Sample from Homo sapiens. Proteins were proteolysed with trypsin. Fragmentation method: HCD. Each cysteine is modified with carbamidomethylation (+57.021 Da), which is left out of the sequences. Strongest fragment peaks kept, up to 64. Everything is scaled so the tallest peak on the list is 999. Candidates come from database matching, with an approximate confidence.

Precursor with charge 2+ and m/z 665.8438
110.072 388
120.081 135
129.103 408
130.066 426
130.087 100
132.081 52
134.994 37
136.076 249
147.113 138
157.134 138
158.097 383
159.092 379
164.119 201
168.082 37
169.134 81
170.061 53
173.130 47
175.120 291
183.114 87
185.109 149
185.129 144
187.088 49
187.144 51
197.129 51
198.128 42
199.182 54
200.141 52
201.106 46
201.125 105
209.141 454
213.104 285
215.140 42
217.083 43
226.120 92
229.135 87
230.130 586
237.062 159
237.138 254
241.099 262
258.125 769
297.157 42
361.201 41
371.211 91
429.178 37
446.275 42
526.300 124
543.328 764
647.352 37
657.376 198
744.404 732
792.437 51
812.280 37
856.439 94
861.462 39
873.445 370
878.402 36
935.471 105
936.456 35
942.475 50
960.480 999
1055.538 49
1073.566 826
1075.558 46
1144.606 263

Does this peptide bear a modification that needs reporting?
Affirmative: deamidation on Q5.

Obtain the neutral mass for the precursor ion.
Multiplying (m/z − 1.00728) by 2 gives a neutral mass of 1329.673 Da.

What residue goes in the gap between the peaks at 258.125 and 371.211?
Gap of 113.086 observed, consistent with residue mass 113.084 for leucine or isoleucine (L/I).

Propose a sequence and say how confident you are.
- WALSQ[Deamidated]SNPSALR [99%]

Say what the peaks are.
175.120  y1
446.275  y4
543.328  y5
657.376  y6
744.404  y7
873.445  y8
960.480  y9
1073.566  y10
1144.606  y11
258.125  b2
371.211  b3
526.300  y5-NH3
942.475  y9-H2O
230.130  a2
157.134  internal AL-CO
173.130  internal LS-CO
183.114  internal LS-H2O
185.129  internal AL
201.125  internal LS
217.083  internal SQ[Deamidated]
159.092  immonium W

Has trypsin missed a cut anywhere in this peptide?
Count: 0.

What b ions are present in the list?
b2 and b3.

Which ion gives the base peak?
The peak at m/z 960.480 is assigned to y9, which represents the last 9 residues (SQSNPSALR), charge 1+.

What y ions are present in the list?
y1, y4, y5, y6, y7, y8, y9, y10 and y11.